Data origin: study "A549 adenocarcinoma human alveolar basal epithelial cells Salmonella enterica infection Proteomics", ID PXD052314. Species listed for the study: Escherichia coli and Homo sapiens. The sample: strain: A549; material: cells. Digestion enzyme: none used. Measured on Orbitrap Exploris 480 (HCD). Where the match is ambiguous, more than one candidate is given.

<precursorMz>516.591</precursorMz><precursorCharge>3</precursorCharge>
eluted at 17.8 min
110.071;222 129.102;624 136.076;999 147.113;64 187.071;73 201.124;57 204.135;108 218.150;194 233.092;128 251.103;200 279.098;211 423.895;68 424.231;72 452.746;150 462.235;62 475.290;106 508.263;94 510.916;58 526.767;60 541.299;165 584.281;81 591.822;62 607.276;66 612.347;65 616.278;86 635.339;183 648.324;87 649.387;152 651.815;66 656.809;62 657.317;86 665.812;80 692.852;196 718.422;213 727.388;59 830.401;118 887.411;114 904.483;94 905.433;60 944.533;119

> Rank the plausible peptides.
YDSTHGKFHGTVKA (very strong)

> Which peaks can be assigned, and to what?
m/z 218.150: y_2 +KA
m/z 475.290: y_5 +GTV
m/z 612.347: y_6 +H
m/z 944.533: y_9 +GKF
m/z 541.299: y_10^2 +H
m/z 591.822: y_11^2 +T
m/z 635.339: y_12^2 +S
m/z 423.895: y_12^3
m/z 692.852: y_13^2 +D
m/z 462.235: y_13^3
m/z 279.098: b_2 +YD
m/z 616.278: b_11^2
m/z 665.812: b_12^2 +V
m/z 201.124: y_2-NH3
m/z 607.276: b_11-H2O^2
m/z 656.809: b_12-H2O^2
m/z 251.103: a_2
m/z 510.916: parent-NH3^3
m/z 424.231: THGK internal
m/z 110.071: Imm-H
m/z 136.076: Imm-Y
m/z 657.317: b_12-H2O^2 13C